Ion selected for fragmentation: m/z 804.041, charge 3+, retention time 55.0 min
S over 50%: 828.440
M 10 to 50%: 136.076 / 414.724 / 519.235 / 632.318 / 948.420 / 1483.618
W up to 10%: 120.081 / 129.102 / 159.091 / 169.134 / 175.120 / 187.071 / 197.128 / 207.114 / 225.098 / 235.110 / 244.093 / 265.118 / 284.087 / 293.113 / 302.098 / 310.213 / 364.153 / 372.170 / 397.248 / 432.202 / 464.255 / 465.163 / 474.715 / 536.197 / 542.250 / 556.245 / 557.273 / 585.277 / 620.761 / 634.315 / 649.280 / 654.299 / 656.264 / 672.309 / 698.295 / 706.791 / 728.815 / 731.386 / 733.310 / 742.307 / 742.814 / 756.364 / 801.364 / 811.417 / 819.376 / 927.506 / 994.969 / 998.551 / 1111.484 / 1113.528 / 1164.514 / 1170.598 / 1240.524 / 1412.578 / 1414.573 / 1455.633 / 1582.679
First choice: SHFGGVSFEYEGDAVPVLSPC(cam)R
Match confidence: 0.99
Molecular formula: C107H156N28O34S; Calculated monoisotopic mass: 2409.1059 Da; Share of listed intensity explained: 93%; Cleavages seen: 17 of 21; Measured neutral mass: 2409.101 Da
Identified fragments:
mz,ion
175.12,y1
432.20,y3
519.24,y4
632.32,y5
731.39,y6
828.44,y7
414.72,y7 2+
927.51,y8
464.26,y8 2+
998.55,y9
1170.60,y11
225.10,b2
372.17,b3
585.28,b6
672.31,b7
819.38,b8
948.42,b9
474.72,b9 2+
1111.48,b10
556.25,b10 2+
1240.52,b11
620.76,b11 2+
649.28,b12 2+
1412.58,b13
706.79,b13 2+
1483.62,b14
742.31,b14 2+
1582.68,b15
811.42,y7-NH3
654.30,b7-H2O
801.36,b8-H2O
733.31,b14-H2O 2+
169.13,int(VP-CO)
187.07,int(EG)
197.13,int(VP)
207.11,int(SF-CO)
235.11,int(SF)
244.09,int(GDA)
265.12,int(EY-CO)
284.09,int(EGD-H2O)
293.11,int(EY)
302.10,int(EGD)
310.21,int(PVL)
364.15,int(SFE)
465.16,int(YEGD)
120.08,immonium F
136.08,immonium Y
742.81,b14 2+ 13C

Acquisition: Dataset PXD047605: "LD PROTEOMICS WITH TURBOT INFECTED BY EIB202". The sample comes from Scophthalmus maximus. Turbot were injected intraperitoneally with PBS, live Edwardsiella piscicida EIB202, or inactivated EIB202 to test how immune stimulation changes the liver lipid droplet proteome. Liver lipid droplets were isolated 48 hours after injection and analysed by label-free quantitative proteomics. Experimental condition: material: liver lipid droplets; time: 48 hours post-injection; treatment: PBS injection (control). Digestion was done with trypsin. Acquisition details: instrument Q Exactive HF, fragmentation HCD.